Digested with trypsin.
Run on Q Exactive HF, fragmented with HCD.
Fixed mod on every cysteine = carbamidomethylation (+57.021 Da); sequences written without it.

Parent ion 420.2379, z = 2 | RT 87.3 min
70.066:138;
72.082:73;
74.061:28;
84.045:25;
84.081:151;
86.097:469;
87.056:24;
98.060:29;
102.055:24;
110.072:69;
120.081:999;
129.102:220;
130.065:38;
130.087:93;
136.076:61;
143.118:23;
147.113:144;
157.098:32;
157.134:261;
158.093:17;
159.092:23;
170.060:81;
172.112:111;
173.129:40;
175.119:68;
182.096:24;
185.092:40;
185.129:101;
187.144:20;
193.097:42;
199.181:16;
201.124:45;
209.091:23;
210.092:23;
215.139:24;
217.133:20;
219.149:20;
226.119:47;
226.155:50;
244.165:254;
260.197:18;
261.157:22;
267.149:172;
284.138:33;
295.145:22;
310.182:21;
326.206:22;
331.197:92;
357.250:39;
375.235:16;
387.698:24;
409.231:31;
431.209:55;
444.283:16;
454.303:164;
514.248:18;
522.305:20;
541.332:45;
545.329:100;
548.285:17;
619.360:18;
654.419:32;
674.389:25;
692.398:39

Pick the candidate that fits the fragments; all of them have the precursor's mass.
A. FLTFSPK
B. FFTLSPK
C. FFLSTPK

B
Looking at matched b and y ions, we get 5 for A, 7 for B and 5 for C.

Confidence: 0.99
What each peak is: 120.081 (imm. F); 86.097 (imm. L/I); 244.165 (y2); 129.102 (y1-H2O); 267.149 (a2); 84.081 (imm. K-NH3); 147.113 (y1); 70.066 (imm. P); 545.329 (y5); 130.087 (y1-NH3); 331.197 (y3); 226.155 (y2-H2O); 201.124 (internal LS); 173.129 (internal LS-CO); 185.092 (internal SP); 692.398 (y6); 157.098 (internal SP-CO); 74.061 (imm. T); 674.389 (y6-H2O); 215.139 (internal TL); 295.145 (b2); 187.144 (internal TL-CO); 444.283 (y4)